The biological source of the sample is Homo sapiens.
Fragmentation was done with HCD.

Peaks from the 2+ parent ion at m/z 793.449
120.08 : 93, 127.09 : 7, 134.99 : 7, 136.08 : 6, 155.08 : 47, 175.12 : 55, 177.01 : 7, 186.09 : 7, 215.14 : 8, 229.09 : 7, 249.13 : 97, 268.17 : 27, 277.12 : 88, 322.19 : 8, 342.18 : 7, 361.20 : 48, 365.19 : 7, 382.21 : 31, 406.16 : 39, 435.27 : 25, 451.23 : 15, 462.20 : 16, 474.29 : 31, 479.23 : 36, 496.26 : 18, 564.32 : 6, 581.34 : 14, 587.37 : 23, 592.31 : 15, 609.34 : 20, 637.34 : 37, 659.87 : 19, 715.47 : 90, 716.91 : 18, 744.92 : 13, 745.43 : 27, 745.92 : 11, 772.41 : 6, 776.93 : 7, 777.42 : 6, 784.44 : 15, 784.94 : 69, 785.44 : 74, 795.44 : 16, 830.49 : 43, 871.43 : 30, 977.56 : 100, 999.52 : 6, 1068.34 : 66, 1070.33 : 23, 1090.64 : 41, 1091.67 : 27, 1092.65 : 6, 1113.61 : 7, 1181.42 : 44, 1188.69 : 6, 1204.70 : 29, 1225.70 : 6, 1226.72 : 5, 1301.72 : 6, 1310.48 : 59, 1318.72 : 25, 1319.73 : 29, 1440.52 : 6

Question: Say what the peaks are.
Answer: y1 at 175.12; y2 at 361.20; y3 at 474.29; y4 at 587.37; y5 at 715.47; y6 at 830.49; y7 at 977.56; y8 at 1090.64; y9 at 1204.70; y10 at 1318.72; y10++ at 659.87; y12++ at 744.92; b2 at 155.08; b3 at 268.17; b4 at 382.21; b5 at 496.26; b6 at 609.34; b8 at 871.43; b9 at 999.52; b11 at 1225.70; y10-NH3 at 1301.72; b4-NH3 at 365.19; b5-NH3 at 479.23; b6-NH3 at 592.31; a2 at 127.09; a6 at 581.34; parent-H2O++ at 784.44; parent-NH3++ at 784.94; NN internal at 229.09; LNN internal at 342.18; Imm-F at 120.08; parent-NH3++ iso1 at 785.44

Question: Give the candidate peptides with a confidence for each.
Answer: PGLNNLFDKLIWR (99%)

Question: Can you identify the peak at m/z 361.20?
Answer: Identity of m/z 361.20: y2 - the last 2 residues (WR), charge 1+.